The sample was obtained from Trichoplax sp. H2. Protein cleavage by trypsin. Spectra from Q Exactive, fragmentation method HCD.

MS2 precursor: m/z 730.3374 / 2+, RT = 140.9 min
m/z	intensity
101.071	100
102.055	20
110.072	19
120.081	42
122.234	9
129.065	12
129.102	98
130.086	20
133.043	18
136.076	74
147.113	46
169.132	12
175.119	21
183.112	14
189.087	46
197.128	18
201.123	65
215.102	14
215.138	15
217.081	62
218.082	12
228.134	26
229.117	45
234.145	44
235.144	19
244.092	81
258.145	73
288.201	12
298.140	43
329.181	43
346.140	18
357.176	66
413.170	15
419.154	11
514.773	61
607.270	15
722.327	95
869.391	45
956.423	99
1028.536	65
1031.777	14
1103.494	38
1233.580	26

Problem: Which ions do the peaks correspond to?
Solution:
147.113 → y1
234.145 → y2
722.327 → y7
869.391 → y8
956.423 → y9
1103.494 → y10
229.117 → b2
357.176 → b3
129.102 → y1-H2O
130.086 → y1-NH3
607.270 → y11-H2O^2
201.123 → a2
329.181 → a3
101.071 → imm. Q
102.055 → imm. E
120.081 → imm. F

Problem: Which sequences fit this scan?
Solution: IDQFSFGNSTESK
Reliability: 99%